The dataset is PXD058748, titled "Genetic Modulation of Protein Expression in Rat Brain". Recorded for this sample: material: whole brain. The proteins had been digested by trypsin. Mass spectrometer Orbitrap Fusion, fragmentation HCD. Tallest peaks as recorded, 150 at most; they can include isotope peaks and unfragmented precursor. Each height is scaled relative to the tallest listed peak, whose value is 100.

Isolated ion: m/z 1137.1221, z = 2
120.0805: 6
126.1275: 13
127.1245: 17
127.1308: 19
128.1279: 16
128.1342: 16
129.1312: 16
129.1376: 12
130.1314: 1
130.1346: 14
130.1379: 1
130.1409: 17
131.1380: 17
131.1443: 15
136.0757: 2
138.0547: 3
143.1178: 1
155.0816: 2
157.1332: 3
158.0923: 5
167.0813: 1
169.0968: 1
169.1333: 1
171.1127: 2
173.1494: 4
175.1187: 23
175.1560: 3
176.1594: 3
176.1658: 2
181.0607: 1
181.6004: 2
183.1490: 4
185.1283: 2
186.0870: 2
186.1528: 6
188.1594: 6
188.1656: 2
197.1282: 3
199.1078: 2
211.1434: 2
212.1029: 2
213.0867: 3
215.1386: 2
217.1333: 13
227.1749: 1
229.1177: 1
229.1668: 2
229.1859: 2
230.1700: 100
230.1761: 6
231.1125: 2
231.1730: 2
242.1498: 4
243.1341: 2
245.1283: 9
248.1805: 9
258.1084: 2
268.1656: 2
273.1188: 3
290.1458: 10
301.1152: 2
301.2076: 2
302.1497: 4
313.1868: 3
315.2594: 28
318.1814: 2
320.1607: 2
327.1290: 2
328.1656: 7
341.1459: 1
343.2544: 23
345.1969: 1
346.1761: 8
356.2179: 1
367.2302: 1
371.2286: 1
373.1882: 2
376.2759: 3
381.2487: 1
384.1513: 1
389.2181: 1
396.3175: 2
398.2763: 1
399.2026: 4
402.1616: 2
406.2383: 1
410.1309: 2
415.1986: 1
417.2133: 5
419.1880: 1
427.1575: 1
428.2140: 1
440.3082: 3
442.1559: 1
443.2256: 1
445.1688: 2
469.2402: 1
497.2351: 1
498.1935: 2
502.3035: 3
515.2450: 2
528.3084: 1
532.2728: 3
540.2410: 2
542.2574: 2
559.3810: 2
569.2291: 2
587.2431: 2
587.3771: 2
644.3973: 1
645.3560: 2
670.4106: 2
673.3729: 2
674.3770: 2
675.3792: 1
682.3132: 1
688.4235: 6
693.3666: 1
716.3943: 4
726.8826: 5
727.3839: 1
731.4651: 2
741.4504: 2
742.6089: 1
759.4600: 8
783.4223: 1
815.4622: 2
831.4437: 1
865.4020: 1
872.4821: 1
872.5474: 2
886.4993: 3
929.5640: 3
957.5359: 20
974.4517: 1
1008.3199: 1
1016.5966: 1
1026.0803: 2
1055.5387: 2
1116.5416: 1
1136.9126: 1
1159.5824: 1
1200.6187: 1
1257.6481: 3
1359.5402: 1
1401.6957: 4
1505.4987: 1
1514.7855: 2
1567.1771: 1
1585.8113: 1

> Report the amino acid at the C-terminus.
R, arginine.

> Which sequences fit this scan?
[TMT6plex]-LPFTALGSGQDAAVALLEDR
ID confidence: 99%

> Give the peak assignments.
120.0805 immonium F
126.1275 reporter ion
127.1245 reporter ion
127.1308 reporter ion
128.1279 reporter ion
128.1342 reporter ion
129.1312 reporter ion
129.1376 reporter ion
130.1314 reporter ion
130.1346 reporter ion
130.1379 reporter ion
130.1409 reporter ion
131.1380 reporter ion
131.1443 reporter ion
158.0923 y1-NH3+
175.1187 y1+
230.1700 intact tag
231.1730 intact tag 13C
242.1498 int. ALG
258.1084 int. DAA
273.1188 y2-NH3+
290.1458 y2+
301.1152 int. GQD
302.1497 int. FTA-H2O
313.1868 int. AAVA
315.2594 a1+
320.1607 int. FTA
328.1656 int. PFT-H2O
343.2544 b1+
346.1761 int. PFT
356.2179 int. LLE
402.1616 y3-NH3+
417.2133 int. PFTA
419.1880 y3+
440.3082 b2+
515.2450 y4-NH3+
532.2728 y4+
559.3810 a3+
587.3771 b3+
645.3560 y5+
670.4106 b4-H2O+
688.4235 b4+
716.3943 y6+
731.4651 a5+
741.4504 b5-H2O+
759.4600 b5+
815.4622 y7+
872.5474 b6+
886.4993 y8+
929.5640 b7+
957.5359 y9+
1016.5966 b8+
1055.5387 y10-NH3+
1200.6187 y11+
1257.6481 y12+
1401.6957 y14+
1514.7855 y15+
1585.8113 y16+